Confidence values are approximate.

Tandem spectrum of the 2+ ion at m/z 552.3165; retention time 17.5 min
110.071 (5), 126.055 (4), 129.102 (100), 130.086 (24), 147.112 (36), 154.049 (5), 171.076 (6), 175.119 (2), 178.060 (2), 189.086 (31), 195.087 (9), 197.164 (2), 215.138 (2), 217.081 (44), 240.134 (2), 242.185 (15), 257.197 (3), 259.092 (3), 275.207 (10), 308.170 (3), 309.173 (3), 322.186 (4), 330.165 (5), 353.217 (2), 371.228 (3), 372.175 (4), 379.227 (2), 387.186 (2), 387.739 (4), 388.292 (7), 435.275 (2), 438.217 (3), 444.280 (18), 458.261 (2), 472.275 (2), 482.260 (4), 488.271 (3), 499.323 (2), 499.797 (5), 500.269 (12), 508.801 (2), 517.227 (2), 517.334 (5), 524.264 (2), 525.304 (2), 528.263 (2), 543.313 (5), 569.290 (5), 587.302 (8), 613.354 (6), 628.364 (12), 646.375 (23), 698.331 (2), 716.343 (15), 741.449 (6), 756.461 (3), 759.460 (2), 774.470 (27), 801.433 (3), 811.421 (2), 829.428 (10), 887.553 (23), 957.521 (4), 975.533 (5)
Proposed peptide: ESIKEELKK
Conf.: likely
Other possibilities: ESIEKELKK (long shot)
Labelled peaks (top candidate):
110.071 5 ?
126.055 4 ?
129.102 100 y1-H2O
130.086 24 y1-NH3
147.112 36 y1
154.049 5 ?
171.076 6 ?
175.119 2 ?
178.060 2 ?
189.086 31 a2
195.087 9 ?
197.164 2 ?
215.138 2 ?
217.081 44 b2
240.134 2 ?
242.185 15 int. IK
257.197 3 y2-H2O
259.092 3 int. EE
275.207 10 y2
308.170 3 ?
309.173 3 ?
322.186 4 ?
330.165 5 b3
353.217 2 int. IKE-H2O
371.228 3 int. IKE
372.175 4 int. EEL
379.227 2 y6-NH3++
387.186 2 int. KEE
387.739 4 y6++
388.292 7 y3
435.275 2 y7-H2O++
438.217 3 ?
444.280 18 y7++
458.261 2 b4
472.275 2 ?
482.260 4 ?
488.271 3 ?
499.323 2 y4-H2O
499.797 5 ?
500.269 12 int. IKEE
508.801 2 ?
517.227 2 ?
517.334 5 y4
524.264 2 ?
525.304 2 ?
528.263 2 ?
543.313 5 precursor-H2O++
569.290 5 b5-H2O
587.302 8 b5
613.354 6 ?
628.364 12 y5-H2O
646.375 23 y5
698.331 2 b6-H2O
716.343 15 b6
741.449 6 ?
756.461 3 y6-H2O
759.460 2 ?
774.470 27 y6
801.433 3 a7
811.421 2 b7-H2O
829.428 10 b7
887.553 23 y7
957.521 4 b8
975.533 5 ?

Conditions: Cleaved with trypsin. The fragmentation method was HCD, and the measurements were made on Orbitrap Exploris 480.